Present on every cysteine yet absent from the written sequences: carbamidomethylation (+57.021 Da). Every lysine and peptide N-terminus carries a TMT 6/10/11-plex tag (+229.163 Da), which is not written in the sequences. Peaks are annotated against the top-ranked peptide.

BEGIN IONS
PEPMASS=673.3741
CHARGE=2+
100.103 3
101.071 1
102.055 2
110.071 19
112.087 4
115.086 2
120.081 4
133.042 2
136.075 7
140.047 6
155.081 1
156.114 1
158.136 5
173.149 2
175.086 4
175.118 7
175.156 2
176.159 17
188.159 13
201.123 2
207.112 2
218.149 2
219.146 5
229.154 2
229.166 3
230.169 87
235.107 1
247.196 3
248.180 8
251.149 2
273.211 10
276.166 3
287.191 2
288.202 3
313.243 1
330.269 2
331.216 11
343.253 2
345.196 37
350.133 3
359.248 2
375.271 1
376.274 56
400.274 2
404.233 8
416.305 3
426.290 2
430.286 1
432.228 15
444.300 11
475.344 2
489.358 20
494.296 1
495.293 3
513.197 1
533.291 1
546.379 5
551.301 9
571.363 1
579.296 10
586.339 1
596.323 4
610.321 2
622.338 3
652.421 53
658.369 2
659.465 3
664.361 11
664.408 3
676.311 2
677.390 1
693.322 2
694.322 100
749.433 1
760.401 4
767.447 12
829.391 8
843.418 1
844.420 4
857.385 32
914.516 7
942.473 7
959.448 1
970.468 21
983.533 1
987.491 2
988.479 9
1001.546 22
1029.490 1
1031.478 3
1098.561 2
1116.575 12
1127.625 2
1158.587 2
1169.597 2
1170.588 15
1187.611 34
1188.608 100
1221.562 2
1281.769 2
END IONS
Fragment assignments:
- 376.274: y1
- 489.358: y2
- 652.421: y3
- 767.447: y4
- 914.516: y5
- 1001.546: y6
- 345.196: b1
- 432.228: b2
- 579.296: b3
- 694.322: b4
- 857.385: b5
- 970.468: b6
- 359.248: y1-17
- 749.433: y4-18
- 983.533: y6-18
- 676.311: b4-18
- 404.233: a2
- 551.301: a3
- 829.391: a5
- 942.473: a6
- 664.361: p-18(2+)
- 207.112: int SF-28
- 235.107: int SF
- 350.133: int SFD
- 513.197: int SFDY
- 120.081: immonium F
- 136.075: immonium Y
- 230.169: cleaved tag
Rank 1: DSFDYLK (prob. 0.99)
Formula: C57[13C]8H98N10[15N]2O18 | Monoisotopic mass: 1344.7331 Da | Precursor error: +0.4 ppm | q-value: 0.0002 | Protein's organism: Nematostella vectensis

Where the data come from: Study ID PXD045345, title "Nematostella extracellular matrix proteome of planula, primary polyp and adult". Sample source (organism): Nematostella vectensis. Sample conditions: material: decellularized mesoglea (extracellular matrix). Protease for the digest: trypsin. The instrument in this experiment was Q Exactive.